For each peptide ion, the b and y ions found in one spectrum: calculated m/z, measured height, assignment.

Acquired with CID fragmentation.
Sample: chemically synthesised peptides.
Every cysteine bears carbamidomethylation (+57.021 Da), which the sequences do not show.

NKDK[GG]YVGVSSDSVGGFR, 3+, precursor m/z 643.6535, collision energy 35
243.145	5	b2
300.659	2	b4 2+
311.669	1	y6 2+
322.187	3	y2
358.172	3	b3
369.182	1	y7 2+
379.209	23	y3
382.190	2	b5 2+
412.698	2	y8 2+
431.725	19	b6 2+
436.230	76	y4
456.215	8	y9 2+
460.235	10	b7 2+
505.749	8	y10 2+
509.769	100	b8 2+
534.259	15	y11 2+
535.299	24	y5
553.285	60	b9 2+
583.794	12	y12 2+
596.801	31	b10 2+
600.310	9	b4
622.331	36	y6
654.315	14	b11 2+
665.325	4	y13 2+
697.831	30	b12 2+
737.358	35	y7
747.365	86	b13 2+
763.373	11	b5
775.876	22	b14 2+
786.394	5	y14 2+
804.387	10	b15 2+
824.390	49	y8
843.908	15	y15 2+
862.442	29	b6
877.921	15	b16 2+
907.955	3	y16 2+
911.422	69	y9
919.463	10	b7
1010.490	4	y10
1018.532	13	b8
1067.512	19	y11
1105.564	2	b9

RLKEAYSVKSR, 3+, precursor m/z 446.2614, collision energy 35
135.600	7	b2 2+
175.119	12	y1
245.161	3	y4 2+
262.151	12	y2
264.169	2	b4 2+
270.192	5	b2
288.677	13	y5 2+
299.687	7	b5 2+
370.208	13	y6 2+
381.219	18	b6 2+
390.246	38	y3
398.287	15	b3
405.727	17	y7 2+
424.735	100	b7 2+
470.248	5	y8 2+
474.269	5	b8 2+
489.314	23	y4
527.330	13	b4
534.296	5	y9 2+
538.317	5	b9 2+
576.346	43	y5
581.833	15	b10 2+
590.838	8	y10 2+
598.367	8	b5
739.410	7	y6
761.430	5	b6
810.447	2	y7
947.531	2	b8

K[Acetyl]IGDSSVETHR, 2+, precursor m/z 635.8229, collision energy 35
284.197	14	b2
312.178	6	y2
341.218	4	b3
408.204	2	y7 2+
413.226	16	y3
456.245	15	b4
494.228	9	y9 2+
542.268	18	y4
543.277	6	b5
550.770	4	y10 2+
641.337	5	y5
728.369	13	y6
729.378	5	b7
815.401	36	y7
858.420	4	b8
930.428	9	y8
959.468	1	b9
987.449	100	y9
1096.527	5	b10
1100.533	5	y10

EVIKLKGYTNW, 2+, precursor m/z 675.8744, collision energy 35
205.097	9	y1
229.118	21	b2
319.140	15	y2
342.202	9	b3
384.753	6	b7 2+
420.188	9	y3
470.297	15	b4
505.277	18	y8 2+
561.819	100	y9 2+
573.830	52	b10 2+
583.251	45	y4
611.353	27	y10 2+
640.273	18	y5
711.476	30	b6
768.367	39	y6
881.452	61	y7
931.561	15	b8
1009.547	33	y8
1032.609	15	b9
1122.631	18	y9
1146.652	12	b10

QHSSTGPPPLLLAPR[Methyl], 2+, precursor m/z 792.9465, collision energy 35
266.125	5	b2
286.187	10	y2
353.157	5	b3
357.224	20	y3
397.268	1	y7 2+
440.189	8	b4
470.309	15	y4
494.321	5	y9 2+
501.754	3	b10 2+
522.832	6	y10 2+
541.237	5	b5
558.296	3	b11 2+
573.356	4	y11 2+
583.393	10	y5
598.258	18	b6
614.838	4	b12 2+
616.872	3	y12 2+
650.356	3	b13 2+
660.388	11	y13 2+
695.311	3	b7
696.477	3	y6
728.917	22	y14 2+
890.582	13	y8
987.635	100	y9
1002.500	4	b10
1044.656	64	y10
1115.584	3	b11
1145.704	17	y11
1228.668	7	b12
1232.736	16	y12
1299.706	7	b13
1319.768	33	y13
1396.758	5	b14

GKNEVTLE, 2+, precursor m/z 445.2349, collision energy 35
148.060	43	y1
186.124	10	b2
215.108	22	b4 2+
261.145	41	y2
315.166	3	b6 2+
362.192	99	y3
371.708	35	b7 2+
416.724	8	y7 2+
429.209	37	b4
461.261	13	y4
528.278	100	b5
590.303	1	y5
629.325	30	b6
704.346	5	y6
742.409	96	b7

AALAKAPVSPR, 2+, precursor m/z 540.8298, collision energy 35
256.166	24	b3
272.172	3	y2
278.166	1	y5 2+
313.685	3	y6 2+
327.203	20	b4
359.204	3	y3
377.732	8	y7 2+
413.251	12	y8 2+
455.298	9	b5
458.272	1	y4
469.793	24	y9 2+
505.311	7	y10 2+
526.335	36	b6
555.325	92	y5
626.362	100	y6
722.456	2	b8
754.457	42	y7
809.488	2	b9
825.494	16	y8
938.578	2	y9

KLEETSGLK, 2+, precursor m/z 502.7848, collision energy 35
147.113	2	y1
242.186	8	b2
260.197	3	y2
317.218	5	y3
344.679	1	b6 2+
371.229	6	b3
373.190	1	b7 2+
382.195	1	y7 2+
404.250	5	y4
429.732	2	b8 2+
438.737	2	y8 2+
601.319	2	b5
634.341	22	y6
688.351	3	b6
745.373	12	b7
763.383	89	y7
858.457	22	b8
876.467	100	y8

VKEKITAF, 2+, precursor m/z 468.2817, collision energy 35
166.086	23	y1
228.171	20	b2
237.123	11	y2
338.171	5	y3
354.700	2	y6 2+
357.213	9	b3
385.742	37	b7 2+
418.747	52	y7 2+
451.255	23	y4
485.308	4	b4
579.350	15	y5
598.392	10	b5
699.440	14	b6
708.393	100	y6
770.477	34	b7
836.488	3	y7

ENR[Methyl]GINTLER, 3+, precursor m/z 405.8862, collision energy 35
175.119	9	y1
209.126	5	y3 2+
236.119	2	b4 2+
244.093	2	b2
259.650	13	y4 2+
292.661	30	b5 2+
304.162	100	y2
316.672	53	y5 2+
349.683	24	b6 2+
373.214	7	y6 2+
414.210	2	b3
417.246	97	y3
456.749	13	b8 2+
471.231	7	b4
486.783	30	y8 2+
518.293	85	y4
521.270	2	b9 2+
543.804	6	y9 2+
584.315	40	b5
632.336	76	y5
698.358	7	b6
799.406	2	b7

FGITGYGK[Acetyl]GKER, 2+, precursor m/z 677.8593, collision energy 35
205.097	2	b2
304.162	8	y2
318.181	7	b3
358.706	3	y6 2+
419.229	10	b4
432.257	4	y3
440.238	7	y7 2+
468.749	12	y8 2+
476.250	5	b5
489.278	39	y4
519.272	100	y9 2+
526.282	4	b10 2+
575.814	39	y10 2+
590.803	2	b11 2+
604.325	37	y11 2+
639.314	10	b6
659.383	32	y5
696.335	1	b7
716.405	78	y6
866.441	6	b8
879.468	37	y7
936.490	99	y8
1037.537	63	y9
1051.557	5	b10
1150.621	3	y10
1180.600	12	b11
1207.643	2	y11

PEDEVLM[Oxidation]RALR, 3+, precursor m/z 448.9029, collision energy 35
175.119	2	y1
227.103	14	b2
342.130	7	b3
359.240	1	y3
388.234	5	y6 2+
437.768	15	y7 2+
471.172	4	b4
493.734	3	b8 2+
502.289	23	y8 2+
515.341	1	y4
529.253	4	b9 2+
559.803	100	y9 2+
570.241	2	b5
624.324	58	y10 2+